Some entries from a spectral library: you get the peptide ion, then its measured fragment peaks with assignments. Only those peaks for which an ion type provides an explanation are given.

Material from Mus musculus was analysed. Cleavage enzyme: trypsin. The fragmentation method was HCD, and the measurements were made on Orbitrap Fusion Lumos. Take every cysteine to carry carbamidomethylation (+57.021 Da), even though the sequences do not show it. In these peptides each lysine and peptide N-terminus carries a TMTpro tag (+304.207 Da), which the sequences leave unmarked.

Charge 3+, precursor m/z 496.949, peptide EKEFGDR
112.087 65 imm R-17
120.081 63 imm F
158.093 118 y1-17
175.119 999 y1
305.215 119 intact tag
347.168 60 y3
406.262 79 a1
433.784 69 b2(2+)
434.257 105 b1
494.237 377 y4
528.296 74 y6(2+)
571.840 63 b4(2+)
657.859 298 b6(2+)
Assignment confidence: 0.98

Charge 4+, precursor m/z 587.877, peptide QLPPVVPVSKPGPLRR
169.133 40 internal PV-28
175.119 146 y1
197.129 55 internal PV
294.182 79 internal PPV
305.214 48 intact tag
393.249 42 internal PPVV
405.277 30 a1
433.273 440 b1
470.968 216 y10(3+)
503.990 31 y11(3+)
504.324 45 y11(3+) isotope
518.362 44 a2
521.319 22 internal PGPLR
546.358 999 b2
569.364 29 y13(3+)
569.698 56 y13(3+) isotope
601.715 92 y14(3+)
607.886 46 y8(2+)
657.420 41 y9(2+)
678.403 47 y6-17
695.433 73 y6
697.435 175 y10-17(2+)
705.948 983 y10(2+)
716.463 30 internal PVSK
746.970 34 y11-17(2+)
755.481 154 y11(2+)
805.017 94 y12(2+)
811.534 36 a5
839.533 173 b5
845.029 29 y13-17(2+)
845.527 37 y13-17(2+) isotope
853.543 292 y13(2+)
902.071 100 y14(2+)
938.598 42 b6
958.609 27 y15(2+)
Assignment confidence: 0.99